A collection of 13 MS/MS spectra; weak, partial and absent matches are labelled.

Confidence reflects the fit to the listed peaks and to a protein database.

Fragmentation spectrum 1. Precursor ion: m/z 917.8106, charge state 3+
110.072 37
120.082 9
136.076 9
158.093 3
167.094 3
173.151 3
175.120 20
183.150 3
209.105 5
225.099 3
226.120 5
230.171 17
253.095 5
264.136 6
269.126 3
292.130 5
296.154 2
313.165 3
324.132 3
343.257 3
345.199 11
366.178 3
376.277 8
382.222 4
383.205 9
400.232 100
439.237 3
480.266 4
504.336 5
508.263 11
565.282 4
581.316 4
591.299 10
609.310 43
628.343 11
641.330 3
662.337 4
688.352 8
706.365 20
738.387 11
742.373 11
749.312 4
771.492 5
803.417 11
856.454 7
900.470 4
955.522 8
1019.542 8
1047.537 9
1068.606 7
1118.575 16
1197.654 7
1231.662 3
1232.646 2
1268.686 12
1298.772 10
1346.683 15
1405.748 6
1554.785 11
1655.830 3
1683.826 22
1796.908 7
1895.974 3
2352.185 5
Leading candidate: [TMT6plex]-DYTPPPFAIDHAELVLDLDPQR (99%)
Modified residues: a TMT 6/10/11-plex tag on the N-terminus; Precursor error: -0.7 ppm; From protein: Aminopeptidase N (pepN, Q0KCX9); Position in protein: 14-35; Residues the ladder does not order: L16-D17, L18-D19, P20-Q21
Annotation: 110.072 H immonium, 120.082 F immonium, 136.076 Y immonium, 158.093 y1-NH3, 175.120 y1, 209.105 int(HA), 225.099 int(DH-CO), 226.120 int(PQ), 230.171 whole tag, 253.095 int(DH), 324.132 int(DHA), 345.199 b1, 366.178 int(IDH), 382.222 y3-H2O, 383.205 y3-NH3, 400.232 y3, 439.237 int(PPPF), 480.266 a2, 508.263 b2, 581.316 a3, 591.299 b3-H2O, 609.310 b3, 628.343 y5, 641.330 int(PPFAID), 688.352 b4-H2O, 706.365 b4, 742.373 b11 2+, 803.417 b5, 856.454 y7, 900.470 b6, 955.522 y8, 1019.542 a7, 1047.537 b7, 1068.606 y9, 1118.575 b8, 1197.654 y10, 1231.662 b9, 1268.686 y11, 1346.683 b10, 1405.748 y12, 1554.785 b12, 1655.830 a13, 1683.826 b13, 1796.908 b14, 1895.974 b15, 2352.185 b19

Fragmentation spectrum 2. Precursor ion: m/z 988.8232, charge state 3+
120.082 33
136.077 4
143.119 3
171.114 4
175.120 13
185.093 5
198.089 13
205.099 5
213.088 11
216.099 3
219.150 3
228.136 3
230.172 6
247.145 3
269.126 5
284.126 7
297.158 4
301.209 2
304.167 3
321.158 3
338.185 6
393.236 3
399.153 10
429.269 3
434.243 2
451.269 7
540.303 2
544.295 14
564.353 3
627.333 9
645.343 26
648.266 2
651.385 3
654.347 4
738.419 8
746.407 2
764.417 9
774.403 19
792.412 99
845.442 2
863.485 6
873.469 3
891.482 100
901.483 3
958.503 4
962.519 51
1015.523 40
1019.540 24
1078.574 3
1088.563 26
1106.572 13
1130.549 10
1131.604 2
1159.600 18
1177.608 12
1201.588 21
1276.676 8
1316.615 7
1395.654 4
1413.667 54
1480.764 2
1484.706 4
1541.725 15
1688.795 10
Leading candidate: [TMT6plex]-AGADTFVAGSAVFGAPDADGGYSSILYR (99%)
Modified residues: a TMT 6/10/11-plex tag on the N-terminus; Precursor error: -0.9 ppm; From protein: Ribulose-phosphate 3-epimerase 1 (rpe1, P40117); Position in protein: 206-233; Residues the ladder does not order: G2-A3
Annotation: 120.082 F immonium, 136.077 Y immonium, 143.119 int(VA-CO), 171.114 int(VA), 175.120 y1, 185.093 int(PD-CO), 198.089 int(AGS-H2O), 205.099 int(FG), 213.088 int(PD), 216.099 int(AGS), 219.150 int(FV-CO), 228.136 int(VAG), 230.172 whole tag, 247.145 int(FV), 284.126 int(APD), 301.209 b1, 304.167 int(VFG), 321.158 y2-NH3, 338.185 y2, 399.153 int(PDAD), 429.269 b3, 434.243 y3-NH3, 451.269 y3, 544.295 b4, 564.353 y4, 627.333 b5-H2O, 645.343 b5, 651.385 y5, 738.419 y6, 764.417 a6, 774.403 b6-H2O, 792.412 b6, 863.485 a7, 873.469 b7-H2O, 891.482 b7, 901.483 y7, 958.503 y8, 962.519 b8, 1015.523 y9, 1019.540 b9, 1078.574 a10, 1088.563 b10-H2O, 1106.572 b10, 1130.549 y10, 1159.600 b11-H2O, 1177.608 b11, 1201.588 y11, 1276.676 b12, 1316.615 y12, 1395.654 y13-H2O, 1413.667 y13, 1480.764 b14, 1484.706 y14, 1541.725 y15, 1688.795 y16

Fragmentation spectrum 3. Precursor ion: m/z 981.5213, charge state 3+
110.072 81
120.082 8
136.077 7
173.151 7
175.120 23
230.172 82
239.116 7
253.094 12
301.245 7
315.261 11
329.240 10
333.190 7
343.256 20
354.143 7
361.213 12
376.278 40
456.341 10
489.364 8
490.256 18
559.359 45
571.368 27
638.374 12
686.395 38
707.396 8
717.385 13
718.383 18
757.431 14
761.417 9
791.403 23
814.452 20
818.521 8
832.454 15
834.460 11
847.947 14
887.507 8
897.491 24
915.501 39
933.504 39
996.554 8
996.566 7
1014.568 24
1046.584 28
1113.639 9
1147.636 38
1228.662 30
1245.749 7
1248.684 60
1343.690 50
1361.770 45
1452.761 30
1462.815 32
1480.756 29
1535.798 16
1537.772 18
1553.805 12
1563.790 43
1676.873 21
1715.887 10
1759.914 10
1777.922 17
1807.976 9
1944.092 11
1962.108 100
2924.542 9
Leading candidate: [TMT6plex]-LLDDAGTVVDDHTLTTITASDLLASR (99%)
Modified residues: a TMT 6/10/11-plex tag on the N-terminus; Precursor error: -0.9 ppm; From protein: Protein CbxX, chromosomal (cbxXC, P40118); Position in protein: 277-302; Residues the ladder does not order: S20-D21, A24-S25
Annotation: 110.072 H immonium, 175.120 y1, 230.172 whole tag, 239.116 int(HT), 253.094 int(DH), 315.261 a1, 333.190 y3, 343.256 b1, 354.143 int(DHT), 456.341 b2, 559.359 y5, 571.368 b3, 686.395 b4, 757.431 b5, 761.417 y7, 791.403 b13 2+, 814.452 b6, 832.454 y8, 847.947 b14 2+, 887.507 a7, 897.491 b7-H2O, 915.501 b7, 933.504 y9, 996.554 b8-H2O, 1014.568 b8, 1046.584 y10, 1113.639 b9, 1147.636 y11, 1228.662 b10, 1248.684 y12, 1343.690 b11, 1361.770 y13, 1452.761 a12, 1462.815 y14, 1480.756 b12, 1563.790 b13-H2O, 1676.873 b14-H2O, 1777.922 b15-H2O

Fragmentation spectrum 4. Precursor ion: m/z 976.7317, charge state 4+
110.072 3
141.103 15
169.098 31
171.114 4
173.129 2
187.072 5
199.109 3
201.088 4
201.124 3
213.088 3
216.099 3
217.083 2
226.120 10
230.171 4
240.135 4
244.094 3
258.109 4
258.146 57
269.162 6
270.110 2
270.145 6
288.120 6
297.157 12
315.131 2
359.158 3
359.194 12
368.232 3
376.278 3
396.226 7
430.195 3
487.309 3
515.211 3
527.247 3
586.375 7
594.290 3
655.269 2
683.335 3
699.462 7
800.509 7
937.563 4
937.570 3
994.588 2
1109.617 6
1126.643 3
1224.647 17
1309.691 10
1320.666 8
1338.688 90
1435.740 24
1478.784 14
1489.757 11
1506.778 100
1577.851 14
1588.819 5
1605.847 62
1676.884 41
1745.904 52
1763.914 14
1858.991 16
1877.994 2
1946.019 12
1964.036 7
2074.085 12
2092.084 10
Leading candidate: [TMT6plex]-GVTVITHGDDNPAVASISQPAGAVSEAAEGGEAAGETPAA (90%)
Modified residues: a TMT 6/10/11-plex tag on the N-terminus; Precursor error: +0.1 ppm; From protein: Large ribosomal subunit protein bL25 (rplY, Q0KEP9); Position in protein: 166-205; Residues the ladder does not order: G1-T3, I17-S18, P20-E36, P38-A40
Annotation: 110.072 H immonium, 141.103 int(PA-CO), 169.098 int(PA), 171.114 int(AV), 173.129 int(VT-CO), 187.072 int(EG), 199.109 int(TP), 201.088 int(EA), 201.124 int(VT), 216.099 int(SQ), 217.083 int(SE), 226.120 int(QP), 230.171 whole tag, 240.135 y3-H2O, 244.094 int(EGG), 258.109 int(AEG), 258.146 y3, 270.110 int(SEA-H2O), 270.145 int(TPA), 288.120 int(SEA), 297.157 int(QPA), 315.131 int(AEGG), 359.158 int(SEAA), 359.194 y4, 396.226 int(PAGAV), 487.309 b3, 527.247 y6-H2O, 586.375 b4, 699.462 b5, 800.509 b6, 937.570 b7, 994.588 b8, 1109.617 b9, 1224.647 b10, 1320.666 b11-H2O, 1338.688 b11, 1435.740 b12, 1478.784 a13, 1489.757 b13-NH3, 1506.778 b13, 1577.851 a14, 1588.819 b14-NH3, 1605.847 b14, 1676.884 b15, 1745.904 b16-H2O, 1763.914 b16, 1858.991 b17-H2O, 1946.019 b18-H2O, 1964.036 b18, 2074.085 b19-H2O, 2092.084 b19

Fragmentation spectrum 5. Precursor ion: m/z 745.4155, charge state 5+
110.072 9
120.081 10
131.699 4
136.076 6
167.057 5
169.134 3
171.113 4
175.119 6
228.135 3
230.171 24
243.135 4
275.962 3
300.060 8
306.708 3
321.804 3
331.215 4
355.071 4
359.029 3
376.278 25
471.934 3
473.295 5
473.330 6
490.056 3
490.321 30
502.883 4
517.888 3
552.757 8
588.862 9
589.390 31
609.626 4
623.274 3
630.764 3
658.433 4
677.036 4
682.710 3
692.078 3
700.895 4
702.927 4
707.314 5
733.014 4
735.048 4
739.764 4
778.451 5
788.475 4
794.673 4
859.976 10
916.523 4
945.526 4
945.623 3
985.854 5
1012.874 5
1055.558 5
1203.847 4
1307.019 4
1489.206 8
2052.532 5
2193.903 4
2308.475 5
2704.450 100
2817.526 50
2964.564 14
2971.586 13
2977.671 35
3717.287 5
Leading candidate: [TMT6plex]-YAGQAVK[TMT6plex]VEGQELLVMREEDIM[Oxidation]AVVNK[TMT6plex] (65%); else [TMT6plex]-YAGQAVK[TMT6plex]VEGQELLVM[Oxidation]REEDIMAVVNK[TMT6plex] (20%)
Positional isomers that this scan does not fully resolve.
From protein: Co-chaperonin GroES (groES, Q0KDR8); Position in protein: 70-96
Annotation (best match): 136.076 Y immonium, 171.113 int(AV), 230.171 whole tag, 243.135 int(EL), 376.278 y1, 473.295 y2-NH3, 490.321 y2, 588.862 b7 2+, 589.390 y3, 859.976 b12 2+, 916.523 b13 2+, 2704.450 b20, 2817.526 b21, 2964.564 b22

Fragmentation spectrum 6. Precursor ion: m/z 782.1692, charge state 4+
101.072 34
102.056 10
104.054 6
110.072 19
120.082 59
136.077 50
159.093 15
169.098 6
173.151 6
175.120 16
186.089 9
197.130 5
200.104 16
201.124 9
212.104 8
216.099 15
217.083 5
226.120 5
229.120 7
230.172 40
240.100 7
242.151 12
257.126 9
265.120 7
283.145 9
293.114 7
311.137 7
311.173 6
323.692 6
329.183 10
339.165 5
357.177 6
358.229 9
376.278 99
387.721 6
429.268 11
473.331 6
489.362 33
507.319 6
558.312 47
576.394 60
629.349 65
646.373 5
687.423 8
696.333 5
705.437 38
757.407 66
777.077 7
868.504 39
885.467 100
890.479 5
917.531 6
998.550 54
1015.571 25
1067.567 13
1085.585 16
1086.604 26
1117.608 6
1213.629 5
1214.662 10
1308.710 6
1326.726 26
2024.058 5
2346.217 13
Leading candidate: [TMT6plex]-QAEAQQLSQLAGQTDLQAFYESLK[TMT6plex] (99%)
Modified residues: a TMT 6/10/11-plex tag on the N-terminus and a TMT 6/10/11-plex tag on K24; Precursor error: +1.0 ppm; From protein: Periplasmic chaperone PpiD (H16_A1499, Q0KBJ0); Position in protein: 601-624; Residues the ladder does not order: Q9-L10, A11-L16
Annotation: 101.072 Q immonium, 102.056 E immonium, 120.082 F immonium, 136.077 Y immonium, 186.089 int(GQ), 200.104 int(AQ), 201.124 int(LS), 216.099 int(SQ), 217.083 int(TD), 229.120 int(DL), 230.172 whole tag, 242.151 int(QL), 257.126 int(QQ), 265.120 int(YE-CO), 293.114 int(YE), 311.173 int(QLS-H2O), 329.183 int(QLS), 357.177 int(DLQ), 358.229 b1, 376.278 y1, 429.268 b2, 489.362 y2, 558.312 b3, 576.394 y3, 629.349 b4, 687.423 y4-H2O, 705.437 y4, 757.407 b5, 868.504 y5, 885.467 b6, 998.550 b7, 1015.571 y6, 1067.567 b8-H2O, 1085.585 b8, 1086.604 y7, 1214.662 y8, 1308.710 b10-H2O, 1326.726 b10, 2024.058 y16-NH3

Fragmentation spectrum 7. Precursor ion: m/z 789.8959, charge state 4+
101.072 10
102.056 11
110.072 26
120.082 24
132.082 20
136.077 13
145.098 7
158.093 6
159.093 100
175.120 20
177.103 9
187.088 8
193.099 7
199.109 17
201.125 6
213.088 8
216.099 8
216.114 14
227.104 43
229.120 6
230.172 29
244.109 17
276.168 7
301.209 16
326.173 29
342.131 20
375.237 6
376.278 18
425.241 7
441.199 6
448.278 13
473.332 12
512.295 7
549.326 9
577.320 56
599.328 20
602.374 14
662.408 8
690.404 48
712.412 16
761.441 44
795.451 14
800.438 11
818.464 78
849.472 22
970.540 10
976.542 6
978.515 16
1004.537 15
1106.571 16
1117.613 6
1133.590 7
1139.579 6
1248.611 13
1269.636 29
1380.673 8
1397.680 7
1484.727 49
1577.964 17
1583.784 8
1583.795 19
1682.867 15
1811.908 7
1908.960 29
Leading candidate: [TMT6plex]-AFELAGWEDPEVVSQYQEHLSHVTR (99%)
Modified residues: a TMT 6/10/11-plex tag on the N-terminus; Precursor error: +0.9 ppm; From protein: Methyltransferase domain-containing protein (ubiE2, Q0K3Q3); Position in protein: 10-34; Residues the ladder does not order: S14-Q15
Annotation: 101.072 Q immonium, 102.056 E immonium, 110.072 H immonium, 120.082 F immonium, 136.077 Y immonium, 158.093 y1-NH3, 159.093 W immonium, 175.120 y1, 199.109 int(PE-CO), 201.125 int(LS), 213.088 int(DP), 216.099 int(SQ), 216.114 int(GW-CO), 227.104 int(PE), 229.120 int(EV), 230.172 whole tag, 244.109 int(GW), 276.168 y2, 301.209 b1, 326.173 int(PEV), 342.131 int(EDP), 375.237 y3, 425.241 y7 2+, 441.199 int(DPEV), 448.278 b2, 512.295 y4, 549.326 a3, 577.320 b3, 599.328 y5, 662.408 a4, 690.404 b4, 712.412 y6, 761.441 b5, 818.464 b6, 849.472 y7, 976.542 a7, 978.515 y8, 1004.537 b7, 1106.571 y9, 1133.590 b8, 1248.611 b9, 1269.636 y10, 1380.673 y11-NH3, 1484.727 y12, 1583.795 y13, 1682.867 y14, 1811.908 y15, 1908.960 y16

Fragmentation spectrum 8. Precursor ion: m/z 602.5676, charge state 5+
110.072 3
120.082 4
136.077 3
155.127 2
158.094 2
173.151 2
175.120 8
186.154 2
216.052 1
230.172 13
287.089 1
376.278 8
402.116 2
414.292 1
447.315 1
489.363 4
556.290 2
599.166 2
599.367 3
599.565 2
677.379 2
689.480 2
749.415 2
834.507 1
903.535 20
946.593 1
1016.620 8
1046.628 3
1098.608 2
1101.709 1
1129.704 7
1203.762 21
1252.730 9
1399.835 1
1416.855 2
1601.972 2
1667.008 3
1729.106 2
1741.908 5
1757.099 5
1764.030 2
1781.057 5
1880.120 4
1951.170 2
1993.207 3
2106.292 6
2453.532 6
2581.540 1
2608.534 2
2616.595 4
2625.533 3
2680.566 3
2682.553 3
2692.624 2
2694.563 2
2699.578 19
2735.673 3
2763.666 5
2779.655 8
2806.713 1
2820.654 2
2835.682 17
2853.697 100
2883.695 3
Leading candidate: [TMT6plex]-SGK[TMT6plex]GDIIVNGK[TMT6plex]PIK[TMT6plex]EYFAR (99%)
Modified residues: a TMT 6/10/11-plex tag on the N-terminus, a TMT 6/10/11-plex tag on K3, a TMT 6/10/11-plex tag on K11 and a TMT 6/10/11-plex tag on K14; Precursor error: +0.7 ppm; From protein: Small ribosomal subunit protein uS9 (rpsI, Q0KED8); Position in protein: 23-41; Residues the ladder does not order: G2-D5, P12-E15
Annotation: 120.082 F immonium, 136.077 Y immonium, 158.094 y1-NH3, 175.120 y1, 230.172 whole tag, 556.290 y4, 599.166 precursor-NH3 5+, 599.367 precursor-NH3 5+ iso1, 599.565 precursor-NH3 5+ iso2, 903.535 b5, 1016.620 b6, 1101.709 a7, 1129.704 b7, 1252.730 y8, 1399.835 b10, 1667.008 y10, 1729.106 a11, 1757.099 b11, 1764.030 y11-NH3, 1781.057 y11, 1880.120 y12, 1993.207 y13, 2106.292 y14, 2453.532 b15, 2616.595 b16, 2692.624 y18, 2735.673 a17, 2763.666 b17

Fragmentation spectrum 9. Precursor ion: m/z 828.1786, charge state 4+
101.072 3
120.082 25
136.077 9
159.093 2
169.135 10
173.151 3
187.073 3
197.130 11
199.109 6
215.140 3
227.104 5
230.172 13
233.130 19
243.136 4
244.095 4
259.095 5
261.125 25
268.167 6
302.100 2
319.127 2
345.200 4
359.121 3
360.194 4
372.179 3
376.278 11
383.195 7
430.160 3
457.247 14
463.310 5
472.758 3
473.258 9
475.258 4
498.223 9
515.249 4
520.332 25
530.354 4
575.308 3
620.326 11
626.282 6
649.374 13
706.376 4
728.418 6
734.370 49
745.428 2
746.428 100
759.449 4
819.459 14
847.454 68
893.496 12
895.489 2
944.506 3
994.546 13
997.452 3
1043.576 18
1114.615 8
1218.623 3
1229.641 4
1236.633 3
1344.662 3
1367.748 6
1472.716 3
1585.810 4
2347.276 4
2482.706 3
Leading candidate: [TMT6plex]-DQFNLPVADDQLEEVPYITFPEGSK[TMT6plex] (50%); else [TMT6plex]-DQFNIPVADDQLEEVPYITFPEGSK[TMT6plex] (50%)
These differ only by I and L, which have the same mass.
Annotation (best match): 101.072 Q immonium, 120.082 F immonium, 136.077 Y immonium, 169.135 int(PV-CO), 187.073 int(AD), 197.130 int(PV), 199.109 int(PE-CO), 215.140 int(IT), 227.104 int(PE), 230.172 whole tag, 233.130 int(PY-CO), 243.136 int(LE), 244.095 int(DQ), 259.095 int(EE), 261.125 int(PY), 268.167 int(PVA), 302.100 int(ADD), 345.200 b1, 359.121 int(DDQ), 360.194 int(VPY), 372.179 int(LEE), 376.278 y1, 383.195 int(PVAD), 430.160 int(ADDQ), 463.310 y2, 473.258 b2, 475.258 int(PYIT), 498.223 int(PVADD), 520.332 y3, 620.326 b3, 626.282 int(PVADDQ), 649.374 y4, 706.376 a4, 728.418 y5-H2O, 734.370 b4, 746.428 y5, 819.459 a5, 847.454 b5, 893.496 y6, 944.506 b6, 994.546 y7, 1043.576 b7, 1114.615 b8, 1229.641 b9, 1344.662 b10, 1367.748 y10, 1472.716 b11, 1585.810 b12

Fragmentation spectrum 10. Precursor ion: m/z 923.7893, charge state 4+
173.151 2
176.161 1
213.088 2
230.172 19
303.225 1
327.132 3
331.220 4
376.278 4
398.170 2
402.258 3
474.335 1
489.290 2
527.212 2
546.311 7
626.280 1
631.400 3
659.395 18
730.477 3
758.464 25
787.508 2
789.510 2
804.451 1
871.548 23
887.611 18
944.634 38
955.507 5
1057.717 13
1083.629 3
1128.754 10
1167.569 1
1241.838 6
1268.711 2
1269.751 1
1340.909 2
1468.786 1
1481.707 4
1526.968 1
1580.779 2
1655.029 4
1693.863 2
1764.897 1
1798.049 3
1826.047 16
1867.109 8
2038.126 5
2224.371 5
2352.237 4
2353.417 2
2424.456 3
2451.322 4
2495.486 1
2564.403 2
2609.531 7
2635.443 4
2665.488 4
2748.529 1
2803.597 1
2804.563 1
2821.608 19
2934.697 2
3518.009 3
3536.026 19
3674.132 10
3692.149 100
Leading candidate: [TMT6plex]-TASGIVIPDNAAEK[TMT6plex]PDQGEVLAIGPGK[TMT6plex]K[TMT6plex] (99%)
Modified residues: a TMT 6/10/11-plex tag on the N-terminus, a TMT 6/10/11-plex tag on K14, a TMT 6/10/11-plex tag on K27 and a TMT 6/10/11-plex tag on K28; Precursor error: -1.4 ppm; From protein: Co-chaperonin GroES (groES, Q0KDR8); Position in protein: 21-48; Residues the ladder does not order: P8-D9, P15-D16, G18-E19, P25-K27
Annotation: 213.088 int(PD), 230.172 whole tag, 303.225 a1, 327.132 int(PDN), 331.220 b1, 376.278 y1, 398.170 int(PDNA), 402.258 b2, 489.290 b3, 527.212 int(PDQGE), 546.311 b4, 626.280 int(PDQGEV), 631.400 a5, 659.395 b5, 758.464 b6, 871.548 b7, 887.611 y4, 944.634 y5, 1057.717 y6, 1083.629 b9, 1128.754 y7, 1241.838 y8, 1268.711 b11, 1340.909 y9, 1468.786 b13, 1526.968 y11, 1655.029 y12, 1798.049 a14, 1826.047 b14, 1867.109 y14, 2038.126 b16, 2224.371 y15, 2352.237 b19, 2353.417 y16, 2424.456 y17, 2451.322 b20, 2495.486 y18, 2564.403 b21, 2609.531 y19, 2635.443 b22, 2748.529 b23, 2803.597 y21-H2O, 2804.563 y21-NH3, 2821.608 y21, 2934.697 y22, 3692.149 precursor

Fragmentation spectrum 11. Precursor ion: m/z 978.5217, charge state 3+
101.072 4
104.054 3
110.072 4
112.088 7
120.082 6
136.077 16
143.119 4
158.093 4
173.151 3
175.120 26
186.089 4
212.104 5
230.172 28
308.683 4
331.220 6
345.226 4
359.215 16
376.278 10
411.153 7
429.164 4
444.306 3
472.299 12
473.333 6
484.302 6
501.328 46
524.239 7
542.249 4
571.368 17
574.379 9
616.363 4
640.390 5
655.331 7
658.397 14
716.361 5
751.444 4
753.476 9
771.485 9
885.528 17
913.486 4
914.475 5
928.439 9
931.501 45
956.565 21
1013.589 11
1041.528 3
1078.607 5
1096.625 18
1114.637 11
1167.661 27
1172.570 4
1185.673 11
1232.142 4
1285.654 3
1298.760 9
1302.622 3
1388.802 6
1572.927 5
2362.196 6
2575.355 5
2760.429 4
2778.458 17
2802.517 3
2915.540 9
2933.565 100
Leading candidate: [TMT6plex]-EIVSLNAGTALYAANVADSVEDGIRR (99%)
Modified residues: a TMT 6/10/11-plex tag on the N-terminus; Precursor error: -0.8 ppm; From protein: Anthranilate phosphoribosyltransferase (trpD, Q0K6I1); Position in protein: 291-316; Residues the ladder does not order: Y12-D18, S19-E21
Annotation: 112.088 R-NH3 immonium, 136.077 Y immonium, 158.093 y1-NH3, 175.120 y1, 186.089 int(NA), 230.172 whole tag, 308.683 y5 2+, 331.220 y2, 359.215 b1, 444.306 y3, 472.299 b2, 484.302 y4-NH3, 501.328 y4, 571.368 b3, 640.390 b4-H2O, 658.397 b4, 753.476 b5-H2O, 771.485 b5, 885.528 b6, 913.486 y8-H2O, 914.475 y8-NH3, 931.501 y8, 956.565 b7, 1013.589 b8, 1096.625 b9-H2O, 1114.637 b9, 1167.661 b10-H2O, 1185.673 b10, 1298.760 b11, 2575.355 y25, 2933.565 precursor

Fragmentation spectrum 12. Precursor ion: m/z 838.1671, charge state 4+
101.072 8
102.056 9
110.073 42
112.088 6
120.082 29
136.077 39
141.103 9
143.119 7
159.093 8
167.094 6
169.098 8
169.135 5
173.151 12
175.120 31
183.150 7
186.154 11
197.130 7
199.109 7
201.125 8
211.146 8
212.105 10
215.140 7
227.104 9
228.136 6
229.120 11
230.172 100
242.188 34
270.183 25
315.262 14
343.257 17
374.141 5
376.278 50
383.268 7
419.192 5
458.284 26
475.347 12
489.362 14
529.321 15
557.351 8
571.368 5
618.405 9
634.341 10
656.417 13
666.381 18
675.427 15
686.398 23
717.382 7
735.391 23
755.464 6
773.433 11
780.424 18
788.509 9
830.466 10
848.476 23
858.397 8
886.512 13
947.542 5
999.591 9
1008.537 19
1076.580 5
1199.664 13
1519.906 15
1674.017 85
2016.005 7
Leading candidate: [TMT6plex]-AGFETLVEAGYAPEM[Oxidation]AYFEC[Carbamidomethyl]LHELK[TMT6plex] (90%)
Modified residues: a TMT 6/10/11-plex tag on the N-terminus, oxidation on M15, carbamidomethylation on C20 and a TMT 6/10/11-plex tag on K25; Precursor error: -1.8 ppm; From protein: Ketol-acid reductoisomerase (NADP(+)) (ilvC, Q0KCU2); Position in protein: 208-232; Residues the ladder does not order: A1-E4, A9-L21
Annotation: 102.056 E immonium, 110.073 H immonium, 120.082 F immonium, 136.077 Y immonium, 230.172 whole tag, 374.141 int(PEM[Oxidation]), 376.278 y1, 489.362 y2, 618.405 y3, 634.341 b4, 717.382 b5-H2O, 735.391 b5, 755.464 y4, 830.466 b6-H2O, 848.476 b6, 947.542 b7, 1076.580 b8

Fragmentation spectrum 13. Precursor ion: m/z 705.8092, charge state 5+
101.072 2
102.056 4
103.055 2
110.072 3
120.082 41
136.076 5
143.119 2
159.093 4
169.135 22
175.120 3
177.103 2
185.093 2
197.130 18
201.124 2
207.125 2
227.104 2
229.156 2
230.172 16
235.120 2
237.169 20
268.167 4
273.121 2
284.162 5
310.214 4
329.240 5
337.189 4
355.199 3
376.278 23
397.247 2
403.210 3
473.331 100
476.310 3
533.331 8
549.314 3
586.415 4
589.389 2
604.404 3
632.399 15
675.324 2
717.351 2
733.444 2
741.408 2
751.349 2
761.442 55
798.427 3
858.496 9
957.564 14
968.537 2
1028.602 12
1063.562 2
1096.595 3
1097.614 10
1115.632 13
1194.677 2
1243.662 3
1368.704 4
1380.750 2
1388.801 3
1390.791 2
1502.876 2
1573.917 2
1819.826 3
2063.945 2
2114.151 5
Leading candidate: [TMT6plex]-VFGVEPVASPVISGGAPAPHPIQGIGAGFIPK[TMT6plex] (90%)
Modified residues: a TMT 6/10/11-plex tag on the N-terminus and a TMT 6/10/11-plex tag on K32; Precursor error: +3.8 ppm; From protein: Cysteine synthase (cysK4, Q0JYL4); Position in protein: 197-228; Residues the ladder does not order: P10-F29
Annotation: 101.072 Q immonium, 102.056 E immonium, 110.072 H immonium, 120.082 F immonium, 169.135 int(PV-CO), 185.093 int(SP), 197.130 int(PV), 201.124 int(IS), 207.125 int(PH-CO), 227.104 int(EP), 230.172 whole tag, 235.120 int(PH), 237.169 y2 2+, 268.167 int(PVA), 273.121 int(SGGA), 284.162 int(SPV), 310.214 int(PVI), 329.240 b1, 337.189 int(APAP), 355.199 int(PVAS), 376.278 y1, 397.247 int(SPVI), 403.210 int(PAPH), 473.331 y2, 476.310 b2, 533.331 b3, 586.415 y3, 604.404 a4, 632.399 b4, 733.444 a5, 761.442 b5, 858.496 b6, 957.564 b7, 1028.602 b8, 1097.614 b9-H2O, 1115.632 b9, 1194.677 b10-H2O

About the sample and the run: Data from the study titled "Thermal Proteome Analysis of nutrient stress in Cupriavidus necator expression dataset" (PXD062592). Sample: Cupriavidus necator H16. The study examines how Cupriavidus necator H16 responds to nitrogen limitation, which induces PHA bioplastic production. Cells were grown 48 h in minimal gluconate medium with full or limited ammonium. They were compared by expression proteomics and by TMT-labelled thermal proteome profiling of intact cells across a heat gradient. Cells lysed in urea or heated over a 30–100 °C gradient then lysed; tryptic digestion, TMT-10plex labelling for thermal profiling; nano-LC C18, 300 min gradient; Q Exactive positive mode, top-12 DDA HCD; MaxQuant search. Peptides were generated by digestion with trypsin. Run on Q Exactive. Peaks come from MaxQuant's processed lists, in which most multiply charged fragments are given as 1+.